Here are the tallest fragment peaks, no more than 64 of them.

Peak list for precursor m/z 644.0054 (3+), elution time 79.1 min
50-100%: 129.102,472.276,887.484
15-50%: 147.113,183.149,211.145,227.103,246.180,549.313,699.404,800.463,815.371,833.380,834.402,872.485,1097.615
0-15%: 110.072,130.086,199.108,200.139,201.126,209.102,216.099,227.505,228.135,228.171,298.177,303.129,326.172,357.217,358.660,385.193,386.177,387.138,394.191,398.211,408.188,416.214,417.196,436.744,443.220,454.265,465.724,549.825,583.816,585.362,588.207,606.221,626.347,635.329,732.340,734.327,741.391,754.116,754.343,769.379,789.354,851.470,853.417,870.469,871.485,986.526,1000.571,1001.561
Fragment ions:
- 129.102: y1-H2O
- 130.086: y1-NH3
- 147.113: y1
- 199.108: b4-NH3²⁺
- 200.139: internal NI-CO
- 211.145: b2-NH3
- 216.099: internal TN
- 227.103: internal PE
- 228.135: internal NI
- 228.171: b2
- 246.180: y2
- 298.177: internal PLS
- 303.129: internal STN
- 326.172: b3-NH3
- 357.217: y3-H2O
- 408.188: b8-H2O²⁺
- 416.214: internal LSTN
- 417.196: b8²⁺
- 454.265: y4-H2O
- 465.724: b9²⁺
- 472.276: y4
- 549.313: y10²⁺
- 585.362: y5
- 626.347: internal PLSTNI
- 699.404: y6
- 732.340: b7
- 769.379: b15-H2O²⁺
- 800.463: y7
- 815.371: b8-H2O
- 833.380: b8
- 834.402: b16-NH3²⁺
- 870.469: y8-NH3
- 887.484: y8
- 1000.571: y9
- 1097.615: y10
Peptide matches:
* VKDAM[Oxidation]NGTPLSTNIPEVK (confident, 99%)
PTMs: oxidation on M5
Share of listed intensity explained: 71%
Species: Saccharomyces cerevisiae
Observed mass: 1928.994 Da
Order taken from the database: V1-K2, D3-G7, P15-E16

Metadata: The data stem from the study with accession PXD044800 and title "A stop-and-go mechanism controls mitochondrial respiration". The sample derives from Saccharomyces cerevisiae. Experimental condition: material: mitochondria. Cleavage enzyme: trypsin. MS instrument: Orbitrap Exploris 480.